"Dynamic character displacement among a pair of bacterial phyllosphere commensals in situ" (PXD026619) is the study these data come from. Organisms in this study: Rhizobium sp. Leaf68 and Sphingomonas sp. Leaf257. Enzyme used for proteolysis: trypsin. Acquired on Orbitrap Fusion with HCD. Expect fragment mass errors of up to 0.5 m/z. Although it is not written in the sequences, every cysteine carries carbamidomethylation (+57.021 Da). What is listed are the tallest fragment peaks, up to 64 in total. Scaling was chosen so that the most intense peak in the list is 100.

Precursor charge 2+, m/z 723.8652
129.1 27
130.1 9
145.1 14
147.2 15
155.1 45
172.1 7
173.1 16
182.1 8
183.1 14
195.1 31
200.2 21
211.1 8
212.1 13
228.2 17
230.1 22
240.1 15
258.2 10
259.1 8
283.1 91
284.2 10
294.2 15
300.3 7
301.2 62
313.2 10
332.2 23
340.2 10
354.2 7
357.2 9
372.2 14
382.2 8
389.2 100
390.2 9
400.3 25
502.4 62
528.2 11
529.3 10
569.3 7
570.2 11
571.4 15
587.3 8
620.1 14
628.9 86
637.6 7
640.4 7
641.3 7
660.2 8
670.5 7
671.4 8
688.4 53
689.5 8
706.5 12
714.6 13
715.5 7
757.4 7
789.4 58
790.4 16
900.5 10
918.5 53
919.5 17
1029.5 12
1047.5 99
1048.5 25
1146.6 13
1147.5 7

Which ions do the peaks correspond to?
147.2 y1
332.2 y3
389.2 y4
502.4 y5
688.4 y6
789.4 y7
918.5 y8
1047.5 y9
1146.6 y10
173.1 b2
301.2 b3
400.3 b4
529.3 b5
129.1 y1-H2O
258.2 y2-NH3
670.5 y6-H2O
671.4 y6-NH3
900.5 y8-H2O
1029.5 y9-H2O
628.9 y11-H2O^2
155.1 b2-H2O
283.1 b3-H2O
382.2 b4-H2O
640.4 b6-H2O
641.3 b6-NH3
145.1 a2
372.2 y4-NH3 or a4
390.2 y4+i
689.5 y6+i
790.4 y7+i
919.5 y8+i
1048.5 y9+i
1147.5 y10+i

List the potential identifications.
ATQVEETWIGGQK
Confidence: firm

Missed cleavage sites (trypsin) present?
No missed cleavages.